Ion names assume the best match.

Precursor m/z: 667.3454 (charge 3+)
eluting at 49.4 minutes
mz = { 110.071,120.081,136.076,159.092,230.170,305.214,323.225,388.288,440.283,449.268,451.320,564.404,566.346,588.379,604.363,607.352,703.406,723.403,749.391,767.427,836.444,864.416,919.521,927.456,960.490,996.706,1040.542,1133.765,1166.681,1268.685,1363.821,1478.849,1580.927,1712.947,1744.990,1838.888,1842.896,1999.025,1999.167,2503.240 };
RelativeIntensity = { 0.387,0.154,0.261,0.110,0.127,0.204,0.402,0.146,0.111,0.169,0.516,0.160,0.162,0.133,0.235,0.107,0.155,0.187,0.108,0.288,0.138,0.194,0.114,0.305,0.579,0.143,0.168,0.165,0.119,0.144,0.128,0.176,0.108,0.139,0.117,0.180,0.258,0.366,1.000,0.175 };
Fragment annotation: Imm-H = 110.071, Imm-Y = 136.076, cleaved tag = 305.214, y1+ = 451.320, y2+ = 566.346, b3+ = 604.363, y3+ = 703.406, b4+ = 767.427, b5+ = 927.456, y5+ = 960.490, b6+ = 1040.542
Rank 1: [TMTpro]-GELYC[Carbamidomethyl]LPC[Carbamidomethyl]HDK[TMTpro]
Match confidence: high, 99%
PTMs: a TMTpro tag on the N-terminus, carbamidomethylation on C5, carbamidomethylation on C8 and a TMTpro tag on K11
Intensity explained: 37%
Bonds covered: 7 of 10
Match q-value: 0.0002
Order not shown by the fragments: G1-L3, P7-C8

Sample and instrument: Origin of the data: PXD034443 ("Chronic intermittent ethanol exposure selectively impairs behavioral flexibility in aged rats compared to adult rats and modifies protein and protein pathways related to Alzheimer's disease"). Sample source (organism): Rattus norvegicus. Conditions of this sample: material: hippocampus; time: aged (70 weeks old at start); tmt mix: ethanol gavage and water gavage rats; fraction: 1. The digest was prepared with trypsin. Instrument for these spectra: Q Exactive HF.